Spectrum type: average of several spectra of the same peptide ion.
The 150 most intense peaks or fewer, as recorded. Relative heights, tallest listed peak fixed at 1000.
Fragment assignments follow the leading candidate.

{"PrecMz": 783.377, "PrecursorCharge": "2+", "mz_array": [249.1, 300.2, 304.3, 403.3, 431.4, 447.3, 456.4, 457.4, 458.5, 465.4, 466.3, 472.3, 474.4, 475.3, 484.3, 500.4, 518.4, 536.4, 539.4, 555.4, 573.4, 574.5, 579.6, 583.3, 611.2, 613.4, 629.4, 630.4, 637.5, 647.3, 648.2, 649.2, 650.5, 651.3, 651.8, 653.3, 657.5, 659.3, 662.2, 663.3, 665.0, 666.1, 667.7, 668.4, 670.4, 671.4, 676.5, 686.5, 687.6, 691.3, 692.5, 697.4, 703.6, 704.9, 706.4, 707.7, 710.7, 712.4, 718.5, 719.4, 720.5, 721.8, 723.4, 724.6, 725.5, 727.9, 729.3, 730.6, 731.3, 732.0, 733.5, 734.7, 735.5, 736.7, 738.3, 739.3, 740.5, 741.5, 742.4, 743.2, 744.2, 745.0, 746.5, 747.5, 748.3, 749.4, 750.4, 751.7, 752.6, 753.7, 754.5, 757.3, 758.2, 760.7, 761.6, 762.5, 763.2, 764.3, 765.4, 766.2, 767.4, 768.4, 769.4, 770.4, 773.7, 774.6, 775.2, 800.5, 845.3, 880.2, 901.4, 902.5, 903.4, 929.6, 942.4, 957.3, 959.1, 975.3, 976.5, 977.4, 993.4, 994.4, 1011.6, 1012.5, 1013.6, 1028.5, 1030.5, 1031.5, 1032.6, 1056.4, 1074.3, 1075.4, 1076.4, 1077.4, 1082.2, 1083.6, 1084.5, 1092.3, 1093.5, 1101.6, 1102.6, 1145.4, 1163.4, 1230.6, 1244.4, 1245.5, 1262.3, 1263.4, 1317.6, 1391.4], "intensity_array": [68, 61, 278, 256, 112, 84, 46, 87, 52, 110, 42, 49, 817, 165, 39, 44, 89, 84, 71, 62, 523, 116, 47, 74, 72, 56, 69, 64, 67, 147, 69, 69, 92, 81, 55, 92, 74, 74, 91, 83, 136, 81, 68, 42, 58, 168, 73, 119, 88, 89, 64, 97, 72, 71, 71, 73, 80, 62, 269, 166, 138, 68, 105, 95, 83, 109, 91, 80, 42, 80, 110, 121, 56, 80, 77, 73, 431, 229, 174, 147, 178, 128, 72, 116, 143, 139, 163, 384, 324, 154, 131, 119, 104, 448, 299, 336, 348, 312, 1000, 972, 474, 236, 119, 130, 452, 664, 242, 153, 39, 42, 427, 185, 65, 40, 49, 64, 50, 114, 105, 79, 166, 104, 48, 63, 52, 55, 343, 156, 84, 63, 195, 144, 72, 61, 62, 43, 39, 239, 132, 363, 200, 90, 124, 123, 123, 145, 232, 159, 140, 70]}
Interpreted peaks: 474.4 = y4, 774.6 = prec-H2O++, 573.4 = y5, 901.4 = y8, 1101.6 = y10, 1030.5 = y9, 304.3 = y2, 403.3 = y3, 1092.3 = b10, 1102.6 = y10 M+1, 902.5 = y8 M+1, 993.4 = b9, 475.3 = y4 M+1, 1031.5 = y9 M+1, 800.5 = y7, 647.3 = b6-H2O, 1245.5 = b12-NH3, 748.3 = b7-H2O, 1317.6 = y12, 1093.5 = b10 M+1, 1163.4 = b11, 1230.6 = y11, 686.5 = y6, 574.5 = y5 M+1, 975.3 = b9-H2O, 994.4 = b9 M+1, 1145.4 = b11-H2O, 738.3 = a7, 648.2 = b6-H2O M+1, 249.1 = b2, 1012.5 = y9-H2O, 555.4 = y5-H2O, 1083.6 = y10-H2O, 668.4 = y6-H2O, 880.2 = b8
Peptide candidates:
1. M(+15.99)TSEAETNIVAVER (0.99)
PTMs: oxidation on M1; Matched intensity: 31%; Bonds covered: 11 of 13; From protein: ATP-binding cassette sub-family C member 2 (Abcc2, Q63120); Protein positions: 1254-1267; Protein's organism: Rattus norvegicus

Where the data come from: The material is from Rattus norvegicus. Spectra were acquired by CID fragmentation. Fragments were measured at unit resolution, so match them within 0.5 m/z.